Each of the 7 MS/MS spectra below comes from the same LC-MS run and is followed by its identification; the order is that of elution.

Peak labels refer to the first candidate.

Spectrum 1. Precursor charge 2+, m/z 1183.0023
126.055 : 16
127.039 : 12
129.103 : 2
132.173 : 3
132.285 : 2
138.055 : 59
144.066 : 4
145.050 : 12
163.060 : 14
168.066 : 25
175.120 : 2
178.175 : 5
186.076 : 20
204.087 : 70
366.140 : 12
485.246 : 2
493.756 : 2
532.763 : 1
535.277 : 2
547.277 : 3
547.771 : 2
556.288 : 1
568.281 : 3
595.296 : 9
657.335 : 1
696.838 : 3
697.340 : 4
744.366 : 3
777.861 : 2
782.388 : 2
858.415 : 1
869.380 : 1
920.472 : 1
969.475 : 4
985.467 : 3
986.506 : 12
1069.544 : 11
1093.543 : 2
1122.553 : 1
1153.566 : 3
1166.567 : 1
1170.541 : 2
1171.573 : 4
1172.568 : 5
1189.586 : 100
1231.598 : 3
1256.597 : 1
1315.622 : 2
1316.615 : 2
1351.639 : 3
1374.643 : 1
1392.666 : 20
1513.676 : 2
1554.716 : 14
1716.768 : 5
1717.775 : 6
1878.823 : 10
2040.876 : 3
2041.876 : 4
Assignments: {"175.120": "y1", "485.246": "y3", "556.288": "y4", "657.335": "y5", "744.366": "y6", "858.415": "y7", "138.055": "HexNAc fragment", "144.066": "HexNAc fragment", "168.066": "HexNAc-2H2O", "186.076": "HexNAc-H2O", "204.087": "HexNAc", "366.140": "HexHexNAc", "493.756": "Y0 2+", "595.296": "Y1 2+", "696.838": "Y2 2+", "777.861": "Y3 2+", "986.506": "Y0", "1189.586": "Y1", "1392.666": "Y2", "1554.716": "Y3", "1716.768": "Y4", "1878.823": "Y5", "697.340": "Y2 2+ isotope", "1717.775": "Y4 isotope"}
Sequence: KN[Glycan:HexNAc2Hex6]STAYFR
Certainty: fairly high, 90%
Precursor error: +6.9 ppm
Bonds covered: 6 of 7
Neutral mass: 2363.990 Da

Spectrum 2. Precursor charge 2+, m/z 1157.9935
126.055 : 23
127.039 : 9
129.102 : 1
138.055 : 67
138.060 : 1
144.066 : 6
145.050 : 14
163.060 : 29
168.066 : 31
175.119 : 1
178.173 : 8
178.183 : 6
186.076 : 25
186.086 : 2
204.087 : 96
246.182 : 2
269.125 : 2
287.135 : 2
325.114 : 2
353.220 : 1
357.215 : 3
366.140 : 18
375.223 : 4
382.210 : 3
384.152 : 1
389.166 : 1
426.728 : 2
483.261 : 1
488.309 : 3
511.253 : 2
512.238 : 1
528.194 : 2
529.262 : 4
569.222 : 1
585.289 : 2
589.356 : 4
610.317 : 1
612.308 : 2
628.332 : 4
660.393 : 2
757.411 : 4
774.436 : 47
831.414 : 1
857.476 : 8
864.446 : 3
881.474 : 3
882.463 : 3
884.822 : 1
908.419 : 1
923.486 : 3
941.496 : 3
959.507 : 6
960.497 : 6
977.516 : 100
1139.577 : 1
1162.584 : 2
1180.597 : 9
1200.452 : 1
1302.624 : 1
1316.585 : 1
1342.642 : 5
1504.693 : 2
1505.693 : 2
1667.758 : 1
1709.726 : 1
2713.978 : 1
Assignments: {"246.182": "y2", "488.309": "y4", "589.356": "y5", "660.393": "y6", "186.086": "b2", "287.135": "b3", "529.262": "b5", "628.332": "b6", "129.102": "y1-H2O", "269.125": "b3-H2O", "511.253": "b5-H2O", "512.238": "b5-NH3", "610.317": "b6-H2O", "138.055": "HexNAc fragment", "144.066": "HexNAc fragment", "168.066": "HexNAc-2H2O", "186.076": "HexNAc-H2O", "204.087": "HexNAc", "366.140": "HexHexNAc", "528.194": "Hex2HexNAc", "774.436": "Y0", "977.516": "Y1", "1180.597": "Y2", "1342.642": "Y3", "1504.693": "Y4", "1505.693": "Y4 isotope"}
Sequence: N[Glycan:HexNAc2Hex7]ATEIVK
Certainty: fairly high, 90%
Precursor error: +6.7 ppm
Bonds covered: 5 of 6
Organism: Mus musculus
Neutral mass: 2313.972 Da

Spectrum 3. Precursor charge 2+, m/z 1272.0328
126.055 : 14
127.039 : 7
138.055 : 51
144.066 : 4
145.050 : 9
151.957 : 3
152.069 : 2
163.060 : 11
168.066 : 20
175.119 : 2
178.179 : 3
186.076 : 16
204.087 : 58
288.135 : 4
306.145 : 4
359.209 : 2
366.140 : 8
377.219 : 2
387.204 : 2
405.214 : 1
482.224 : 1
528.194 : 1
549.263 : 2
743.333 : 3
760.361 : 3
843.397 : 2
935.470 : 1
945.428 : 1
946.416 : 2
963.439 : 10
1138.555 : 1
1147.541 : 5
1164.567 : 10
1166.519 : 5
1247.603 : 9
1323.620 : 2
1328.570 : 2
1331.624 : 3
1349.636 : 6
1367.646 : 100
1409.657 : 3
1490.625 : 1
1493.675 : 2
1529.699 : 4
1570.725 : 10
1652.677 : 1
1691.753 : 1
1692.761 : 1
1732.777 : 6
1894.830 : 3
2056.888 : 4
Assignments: {"175.119": "y1", "549.263": "y5", "306.145": "b3", "405.214": "b4", "760.361": "b8", "288.135": "b3-H2O", "387.204": "b4-H2O", "743.333": "b8-NH3", "843.397": "b9-H2O", "377.219": "a4", "138.055": "HexNAc fragment", "144.066": "HexNAc fragment", "168.066": "HexNAc-2H2O", "186.076": "HexNAc-H2O", "204.087": "HexNAc", "366.140": "HexHexNAc", "528.194": "Hex2HexNAc", "1164.567": "Y0", "1367.646": "Y1", "1570.725": "Y2", "1732.777": "Y3", "1894.830": "Y4", "2056.888": "Y5"}
Sequence: FGTVPNGSTER, glycosylated (about 1378 Da of glycan, composition uncertain)
Certainty: fairly high, 90%
Neutral mass: 2542.051 Da

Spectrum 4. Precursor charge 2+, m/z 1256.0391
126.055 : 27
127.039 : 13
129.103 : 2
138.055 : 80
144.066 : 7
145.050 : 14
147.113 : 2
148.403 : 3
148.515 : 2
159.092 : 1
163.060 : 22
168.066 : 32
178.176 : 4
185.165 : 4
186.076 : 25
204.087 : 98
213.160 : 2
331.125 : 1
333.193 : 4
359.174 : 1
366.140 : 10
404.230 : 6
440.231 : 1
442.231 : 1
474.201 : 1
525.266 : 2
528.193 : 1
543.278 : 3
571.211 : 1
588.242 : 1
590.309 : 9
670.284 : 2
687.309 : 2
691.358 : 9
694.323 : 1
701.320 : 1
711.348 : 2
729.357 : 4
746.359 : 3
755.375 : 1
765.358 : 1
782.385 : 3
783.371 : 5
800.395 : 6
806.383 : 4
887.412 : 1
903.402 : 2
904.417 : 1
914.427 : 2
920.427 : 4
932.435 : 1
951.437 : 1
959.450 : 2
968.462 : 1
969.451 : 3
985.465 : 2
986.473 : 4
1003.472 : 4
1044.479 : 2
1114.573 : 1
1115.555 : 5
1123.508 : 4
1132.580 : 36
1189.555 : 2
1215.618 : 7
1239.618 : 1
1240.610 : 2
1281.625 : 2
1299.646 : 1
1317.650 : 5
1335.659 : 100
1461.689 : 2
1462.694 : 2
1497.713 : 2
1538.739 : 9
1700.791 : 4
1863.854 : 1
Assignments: {"147.113": "y1", "333.193": "y2", "404.230": "y3", "590.309": "y4", "691.358": "y5", "806.383": "y6", "920.427": "y7", "213.160": "b2", "442.231": "b4", "543.278": "b5", "729.357": "b6", "800.395": "b7", "986.473": "b8", "129.103": "y1-H2O", "903.402": "y7-NH3", "525.266": "b5-H2O", "711.348": "b6-H2O", "782.385": "b7-H2O", "783.371": "b7-NH3", "968.462": "b8-H2O", "969.451": "b8-NH3", "185.165": "a2", "138.055": "HexNAc fragment", "144.066": "HexNAc fragment", "168.066": "HexNAc-2H2O", "186.076": "HexNAc-H2O", "204.087": "HexNAc", "366.140": "HexHexNAc", "528.193": "Hex2HexNAc", "1132.580": "Y0", "1335.659": "Y1", "1538.739": "Y2", "1700.791": "Y3", "331.125": "int(NDT)", "359.174": "int(TWA)", "474.201": "int(DTWA)", "159.092": "Imm-W"}
Sequence: VIN[Glycan:HexNAc2Hex6]DTWAWK
Certainty: fairly high, 90%
Precursor error: +6.6 ppm
Bonds covered: 7 of 8
Organism: Mus musculus
Neutral mass: 2510.064 Da

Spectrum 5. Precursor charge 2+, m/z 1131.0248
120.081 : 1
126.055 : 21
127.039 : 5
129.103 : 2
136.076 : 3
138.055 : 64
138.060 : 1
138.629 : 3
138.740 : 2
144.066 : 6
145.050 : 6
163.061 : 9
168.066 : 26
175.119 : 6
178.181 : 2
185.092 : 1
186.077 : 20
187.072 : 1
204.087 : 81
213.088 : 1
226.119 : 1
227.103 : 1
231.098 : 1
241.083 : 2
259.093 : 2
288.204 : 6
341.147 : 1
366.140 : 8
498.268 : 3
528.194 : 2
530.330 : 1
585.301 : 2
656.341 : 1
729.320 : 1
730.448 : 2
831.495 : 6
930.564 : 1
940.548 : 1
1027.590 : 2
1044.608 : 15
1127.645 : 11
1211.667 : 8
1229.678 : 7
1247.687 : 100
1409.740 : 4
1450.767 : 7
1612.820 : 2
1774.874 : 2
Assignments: {"175.119": "y1", "288.204": "y2", "530.330": "y4", "730.448": "y6", "831.495": "y7", "930.564": "y8", "138.055": "HexNAc fragment", "144.066": "HexNAc fragment", "168.066": "HexNAc-2H2O", "186.077": "HexNAc-H2O", "204.087": "HexNAc", "366.140": "HexHexNAc", "528.194": "Hex2HexNAc", "1044.608": "Y0", "1247.687": "Y1", "1450.767": "Y2", "1612.820": "Y3", "1774.874": "Y4"}
Sequence: N[Glycan:HexNAc2Hex5]VTSILELR
Certainty: fairly high, 90%
Precursor error: +6.5 ppm
Bonds covered: 6 of 8
Neutral mass: 2260.035 Da

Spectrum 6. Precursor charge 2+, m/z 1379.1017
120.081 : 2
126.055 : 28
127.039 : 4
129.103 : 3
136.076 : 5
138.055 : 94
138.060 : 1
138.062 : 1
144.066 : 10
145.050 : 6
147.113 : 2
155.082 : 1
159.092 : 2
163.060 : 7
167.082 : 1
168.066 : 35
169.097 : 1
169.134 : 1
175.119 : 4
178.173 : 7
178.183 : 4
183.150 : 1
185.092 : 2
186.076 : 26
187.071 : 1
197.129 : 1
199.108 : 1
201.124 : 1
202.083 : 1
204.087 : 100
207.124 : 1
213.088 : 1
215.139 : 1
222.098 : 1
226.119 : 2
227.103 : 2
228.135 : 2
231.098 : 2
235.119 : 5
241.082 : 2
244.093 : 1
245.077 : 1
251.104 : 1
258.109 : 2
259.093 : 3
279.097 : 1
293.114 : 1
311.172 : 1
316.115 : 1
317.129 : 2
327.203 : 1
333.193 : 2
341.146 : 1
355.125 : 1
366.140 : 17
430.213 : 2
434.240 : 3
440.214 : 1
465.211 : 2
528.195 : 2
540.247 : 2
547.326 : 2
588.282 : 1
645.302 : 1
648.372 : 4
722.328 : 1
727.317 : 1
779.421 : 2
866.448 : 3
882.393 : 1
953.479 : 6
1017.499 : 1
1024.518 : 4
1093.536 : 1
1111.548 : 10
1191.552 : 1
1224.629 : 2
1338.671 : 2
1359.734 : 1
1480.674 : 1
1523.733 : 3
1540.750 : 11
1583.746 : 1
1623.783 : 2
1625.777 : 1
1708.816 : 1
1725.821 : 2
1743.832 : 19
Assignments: {"147.113": "y1", "333.193": "y2", "434.240": "y3", "547.326": "y4", "648.372": "y5", "779.421": "y6", "866.448": "y7", "953.479": "y8", "1024.518": "y9", "1111.548": "y10", "1224.629": "y11", "1338.671": "y12", "317.129": "b3", "430.213": "b4", "588.282": "b6", "129.103": "y1-H2O", "1093.536": "y10-H2O", "1191.552": "b12-NH3", "138.055": "HexNAc fragment", "144.066": "HexNAc fragment", "168.066": "HexNAc-2H2O", "186.076": "HexNAc-H2O", "204.087": "HexNAc", "366.140": "HexHexNAc", "528.195": "Hex2HexNAc", "1540.750": "Y0", "1743.832": "Y1", "197.129": "int(TL-H2O)", "201.124": "int(IS)", "215.139": "int(TL)", "228.135": "int(NI)", "159.092": "Imm-W"}
Sequence: AMNISASSMTLTWK with an N-glycan of about 1216 Da, composition not settled
Certainty: fairly high, 90%
Neutral mass: 2756.189 Da

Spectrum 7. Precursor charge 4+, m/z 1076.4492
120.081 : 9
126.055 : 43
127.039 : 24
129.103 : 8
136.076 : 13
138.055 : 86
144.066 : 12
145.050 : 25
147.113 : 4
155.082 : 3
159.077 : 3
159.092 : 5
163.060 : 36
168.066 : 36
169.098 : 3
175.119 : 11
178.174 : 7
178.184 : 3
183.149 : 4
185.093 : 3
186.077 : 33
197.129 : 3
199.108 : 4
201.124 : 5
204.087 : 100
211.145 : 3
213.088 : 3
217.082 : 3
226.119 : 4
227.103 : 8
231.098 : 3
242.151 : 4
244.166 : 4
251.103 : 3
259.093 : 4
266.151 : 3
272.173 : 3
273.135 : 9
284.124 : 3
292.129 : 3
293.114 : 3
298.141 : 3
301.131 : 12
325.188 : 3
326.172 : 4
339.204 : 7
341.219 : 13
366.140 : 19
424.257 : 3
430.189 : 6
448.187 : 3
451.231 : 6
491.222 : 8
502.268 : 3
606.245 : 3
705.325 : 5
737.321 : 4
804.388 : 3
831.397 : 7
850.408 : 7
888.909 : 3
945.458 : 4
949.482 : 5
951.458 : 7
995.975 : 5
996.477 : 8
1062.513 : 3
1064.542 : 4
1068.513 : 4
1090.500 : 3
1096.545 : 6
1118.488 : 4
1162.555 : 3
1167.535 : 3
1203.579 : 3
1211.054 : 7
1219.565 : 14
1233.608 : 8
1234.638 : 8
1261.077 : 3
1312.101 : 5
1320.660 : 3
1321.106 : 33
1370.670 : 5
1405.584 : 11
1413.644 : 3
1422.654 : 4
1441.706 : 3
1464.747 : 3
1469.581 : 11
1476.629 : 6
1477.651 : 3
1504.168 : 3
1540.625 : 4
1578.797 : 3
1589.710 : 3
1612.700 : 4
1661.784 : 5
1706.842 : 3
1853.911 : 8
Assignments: {"175.119": "y1", "451.231": "y3", "226.119": "y3 2+", "737.321": "y6", "850.408": "y7", "949.482": "y8", "1096.545": "y9", "1233.608": "y10", "1370.670": "y11", "1441.706": "y12", "1661.784": "y14", "831.397": "y14 2+", "888.909": "y15 2+", "945.458": "y16 2+", "995.975": "y17 2+", "448.187": "b4", "159.077": "a2", "138.055": "HexNAc fragment", "144.066": "HexNAc fragment", "168.066": "HexNAc-2H2O", "186.077": "HexNAc-H2O", "204.087": "HexNAc", "366.140": "HexHexNAc", "1219.565": "Y0 2+", "1321.106": "Y1 2+", "1422.654": "Y2 2+", "292.129": "int(GYA)", "120.081": "Imm-F", "136.076": "Imm-Y", "996.477": "y17 2+ isotope"}
Sequence: DAN[Glycan:HexNAc2Hex9]FTLDGYAHHFVLNGDFER
Certainty: fairly high, 90%
Precursor error: +5.8 ppm
Bonds covered: 13 of 20
Organism: Mus musculus
Neutral mass: 4301.768 Da

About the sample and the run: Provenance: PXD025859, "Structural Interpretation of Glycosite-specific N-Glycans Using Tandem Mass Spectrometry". Sample conditions: organism: Mus musculus; material: brain; treatment: sialidase. The protease used was trypsin. MS instrument: Orbitrap Fusion Lumos | fragmentation: HCD.